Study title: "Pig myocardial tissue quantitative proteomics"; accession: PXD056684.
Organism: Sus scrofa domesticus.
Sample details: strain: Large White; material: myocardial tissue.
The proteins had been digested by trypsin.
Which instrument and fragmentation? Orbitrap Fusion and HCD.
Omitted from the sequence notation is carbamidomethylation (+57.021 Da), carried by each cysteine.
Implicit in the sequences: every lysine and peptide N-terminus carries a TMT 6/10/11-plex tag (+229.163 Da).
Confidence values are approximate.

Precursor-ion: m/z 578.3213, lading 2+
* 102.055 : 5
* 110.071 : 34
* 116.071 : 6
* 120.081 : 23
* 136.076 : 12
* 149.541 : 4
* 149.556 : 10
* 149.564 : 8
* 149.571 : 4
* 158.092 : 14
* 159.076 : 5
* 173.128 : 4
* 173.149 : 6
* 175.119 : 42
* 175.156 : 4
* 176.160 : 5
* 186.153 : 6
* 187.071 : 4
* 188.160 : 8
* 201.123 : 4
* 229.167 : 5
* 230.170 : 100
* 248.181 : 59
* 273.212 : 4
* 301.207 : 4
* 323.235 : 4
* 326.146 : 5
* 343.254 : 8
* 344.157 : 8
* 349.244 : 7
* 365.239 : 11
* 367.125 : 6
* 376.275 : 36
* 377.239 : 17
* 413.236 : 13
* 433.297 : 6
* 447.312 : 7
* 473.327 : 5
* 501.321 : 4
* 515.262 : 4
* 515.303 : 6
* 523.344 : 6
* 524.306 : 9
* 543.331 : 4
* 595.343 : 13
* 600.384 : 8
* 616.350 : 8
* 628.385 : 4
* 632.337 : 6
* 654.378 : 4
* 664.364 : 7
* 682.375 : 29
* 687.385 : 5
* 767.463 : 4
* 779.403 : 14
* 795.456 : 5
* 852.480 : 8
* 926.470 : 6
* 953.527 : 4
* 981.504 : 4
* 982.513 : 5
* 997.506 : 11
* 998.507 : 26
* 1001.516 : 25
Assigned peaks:
175.119,y1
632.337,y6
779.403,y7
377.239,b1
524.306,b2
595.343,b3
682.375,b4
795.456,b5
852.480,b6
158.092,y1-NH3
344.157,y3-NH3
664.364,b4-H2O
349.244,a1
654.378,a4
767.463,a5
102.055,immonium E
120.081,immonium F
230.170,tag ion
Peptide call: FFASIGER (prob. 99%)
PTMs: only the fixed ones | Elemental formula: C51[13C]4H83N12[15N]O14 | Monoisotopic mass: 1154.6287 Da | Bonds covered: 7 of 7